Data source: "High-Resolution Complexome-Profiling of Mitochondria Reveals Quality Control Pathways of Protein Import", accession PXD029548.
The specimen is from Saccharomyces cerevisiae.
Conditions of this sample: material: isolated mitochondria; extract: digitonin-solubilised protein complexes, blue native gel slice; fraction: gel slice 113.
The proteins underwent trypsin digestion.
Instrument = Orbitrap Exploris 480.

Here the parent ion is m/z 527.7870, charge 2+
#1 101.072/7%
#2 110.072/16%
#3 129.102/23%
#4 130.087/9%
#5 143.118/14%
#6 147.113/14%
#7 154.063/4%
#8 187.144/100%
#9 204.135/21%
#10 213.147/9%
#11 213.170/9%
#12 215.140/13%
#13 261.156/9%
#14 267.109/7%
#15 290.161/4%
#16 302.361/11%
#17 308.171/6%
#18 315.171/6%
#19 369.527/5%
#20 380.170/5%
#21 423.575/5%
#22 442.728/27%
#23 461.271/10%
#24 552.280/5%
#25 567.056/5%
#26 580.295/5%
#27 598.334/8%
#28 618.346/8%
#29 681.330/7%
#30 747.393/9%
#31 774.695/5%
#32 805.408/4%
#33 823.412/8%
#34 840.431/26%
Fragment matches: 147.113 (y1 +K) | 261.156 (y2 +N) | 461.271 (y4 +SL) | 598.334 (y5 +H) | 840.431 (y7 +NQ) | 215.140 (b2 +TI) | 681.330 (b6) | 129.102 (y1-H2O) | 130.087 (y1-NH3) | 823.412 (y7-NH3) | 187.144 (a2) | 380.170 (internal NQH) | 101.072 (immonium Q) | 110.072 (immonium H)
Call: TINQHSLNK (confidence 0.99)
Mods: none
Mass error: +2.6 ppm
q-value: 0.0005
Observed mass: 1053.559 Da
Order taken from the database: T1-I2, N3-Q4